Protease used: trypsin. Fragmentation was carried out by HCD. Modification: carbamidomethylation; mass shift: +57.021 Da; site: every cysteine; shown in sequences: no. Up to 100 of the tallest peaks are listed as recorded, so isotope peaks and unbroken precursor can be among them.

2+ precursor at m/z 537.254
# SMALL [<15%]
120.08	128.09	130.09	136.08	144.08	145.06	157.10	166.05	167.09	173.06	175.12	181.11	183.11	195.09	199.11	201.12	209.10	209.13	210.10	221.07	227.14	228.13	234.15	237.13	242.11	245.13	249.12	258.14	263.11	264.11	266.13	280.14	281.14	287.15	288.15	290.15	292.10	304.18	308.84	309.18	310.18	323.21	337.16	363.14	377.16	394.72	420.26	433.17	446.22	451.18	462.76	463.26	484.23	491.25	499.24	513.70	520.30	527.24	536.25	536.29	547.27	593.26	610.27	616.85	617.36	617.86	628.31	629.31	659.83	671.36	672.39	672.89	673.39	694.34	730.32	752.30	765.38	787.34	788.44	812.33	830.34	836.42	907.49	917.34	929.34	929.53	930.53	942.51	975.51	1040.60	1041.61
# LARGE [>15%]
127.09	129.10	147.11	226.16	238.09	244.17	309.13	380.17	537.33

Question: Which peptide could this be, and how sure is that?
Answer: (carb)-GHAAFTSDPK
Reliability: 99%

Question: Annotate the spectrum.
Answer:
* 120.08 = F immonium
* 129.10 = y1-18
* 130.09 = y1-17
* 147.11 = y1
* 181.11 = internal HA-28
* 209.10 = internal HA
* 210.10 = a2
* 226.16 = y2-18
* 227.14 = y2-17
* 238.09 = b2
* 244.17 = y2
* 249.12 = internal FT
* 280.14 = internal HAA
* 281.14 = a3
* 290.15 = internal AAF
* 309.13 = b3
* 380.17 = b4
* 446.22 = y4
* 451.18 = internal FTSD
* 499.24 = a5
* 527.24 = b5
* 547.27 = y5
* 610.27 = b6-18
* 694.34 = y6
* 765.38 = y7
* 812.33 = b8-18
* 830.34 = b8
* 836.42 = y8

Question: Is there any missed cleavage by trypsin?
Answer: The peptide contains none.

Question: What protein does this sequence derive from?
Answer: Glutathione reductase, mitochondrial (GSR, P00390), residues 172 to 181.

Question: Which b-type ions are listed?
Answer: b2, b3, b4, b5 and b8.

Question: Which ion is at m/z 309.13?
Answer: Peak at m/z 309.13, assigned b3: the first 3 residues (GHA), charge 1+.